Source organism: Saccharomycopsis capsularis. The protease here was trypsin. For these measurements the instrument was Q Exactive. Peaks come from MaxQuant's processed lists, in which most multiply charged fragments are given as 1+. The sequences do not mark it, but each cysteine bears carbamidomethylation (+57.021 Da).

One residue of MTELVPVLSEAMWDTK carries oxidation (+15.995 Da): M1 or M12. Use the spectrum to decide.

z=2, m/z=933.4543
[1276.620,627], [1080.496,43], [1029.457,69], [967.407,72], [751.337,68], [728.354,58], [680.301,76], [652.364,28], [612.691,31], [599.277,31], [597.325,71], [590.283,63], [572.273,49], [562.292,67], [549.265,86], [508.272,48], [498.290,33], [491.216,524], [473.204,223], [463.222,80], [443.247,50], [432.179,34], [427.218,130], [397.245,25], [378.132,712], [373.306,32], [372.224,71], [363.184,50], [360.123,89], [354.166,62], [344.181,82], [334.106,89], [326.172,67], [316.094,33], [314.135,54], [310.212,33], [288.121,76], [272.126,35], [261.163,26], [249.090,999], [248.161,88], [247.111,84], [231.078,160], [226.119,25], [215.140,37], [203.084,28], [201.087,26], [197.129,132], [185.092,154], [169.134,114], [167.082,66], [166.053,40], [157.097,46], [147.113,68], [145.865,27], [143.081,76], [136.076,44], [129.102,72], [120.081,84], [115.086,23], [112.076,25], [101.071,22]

There is a fit between b2 at 249.090, b3 at 378.132 and y11 at 1276.620 and M1, and none between b2 at 249.090, b3 at 378.132 and y11 at 1276.620 and M12. The modification is placed on M1, which gives M[Oxidation]TELVPVLSEAMWDTK.

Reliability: 99%
Assignments: y1-H2O at 129.102; y1 at 147.113; int. VP-CO at 169.134; b2-CH4SO at 185.092; int. VP at 197.129; int. EA at 201.087; int. AM at 203.084; b2-H2O at 231.078; y2 at 248.161; b2 at 249.090; int. LVP at 310.212; b3-CH4SO at 314.135; int. TEL-H2O at 326.172; int. TEL at 344.181; b3-H2O at 360.123; y3 at 363.184; b3 at 378.132; int. PVLS at 397.245; b4-CH4SO at 427.218; int. TELV at 443.247; a4 at 463.222; b4-H2O at 473.204; b4 at 491.216; y4 at 549.265; a5 at 562.292; b5-H2O at 572.273; b5 at 590.283; int. PVLSEA at 597.325; y5 at 680.301; y6 at 751.337; y8 at 967.407; y9 at 1080.496; y11 at 1276.620